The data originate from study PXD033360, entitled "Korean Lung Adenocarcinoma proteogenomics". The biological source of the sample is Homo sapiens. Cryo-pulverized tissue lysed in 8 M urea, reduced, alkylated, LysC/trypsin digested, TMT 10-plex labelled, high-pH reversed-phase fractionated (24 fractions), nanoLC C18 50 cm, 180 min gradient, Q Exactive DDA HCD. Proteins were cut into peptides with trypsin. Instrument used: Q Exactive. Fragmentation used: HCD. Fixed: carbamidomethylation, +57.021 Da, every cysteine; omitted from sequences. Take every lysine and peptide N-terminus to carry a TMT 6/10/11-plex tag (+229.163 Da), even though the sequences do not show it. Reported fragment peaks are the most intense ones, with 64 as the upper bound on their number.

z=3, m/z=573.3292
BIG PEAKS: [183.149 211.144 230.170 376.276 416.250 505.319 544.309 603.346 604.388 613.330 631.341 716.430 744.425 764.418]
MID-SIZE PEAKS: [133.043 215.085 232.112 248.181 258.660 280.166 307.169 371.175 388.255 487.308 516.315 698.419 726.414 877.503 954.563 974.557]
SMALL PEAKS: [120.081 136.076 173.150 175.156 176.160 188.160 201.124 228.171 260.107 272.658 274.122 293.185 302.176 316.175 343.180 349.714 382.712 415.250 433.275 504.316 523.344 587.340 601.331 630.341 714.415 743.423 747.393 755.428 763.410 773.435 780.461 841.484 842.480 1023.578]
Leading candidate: WQSIPLCVEK (99%)
PTMs: only the fixed ones
Molecular formula: C73[13C]8H130N16[15N]2O20S
Precursor mass error: +1.1 ppm
Matched intensity: 86%
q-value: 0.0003
Protein match: Complement factor H (CFH, P08603)
Peak identities: 631.341 is b3, 505.319 is y2, 744.425 is b4, 376.276 is y1, 230.170 is tag ion, 604.388 is y3, 544.309 is b2, 613.330 is b3-H2O, 764.418 is y4, 183.149 is internal IP-CO, 716.430 is a4, 603.346 is a3, 416.250 is b1, 211.144 is internal IP, 232.112 is internal CV-CO, 726.414 is b4-H2O, 133.043 is immonium C(cam), 371.175 is internal PLC, 487.308 is y2-H2O, 974.557 is y6, 877.503 is y5, 388.255 is a1, 954.563 is b6, 516.315 is a2, 260.107 is internal CV, 274.122 is internal LC, 747.393 is y4-NH3, 382.712 is y4++, 842.480 is b5 M+1, 841.484 is b5, 201.124 is internal SI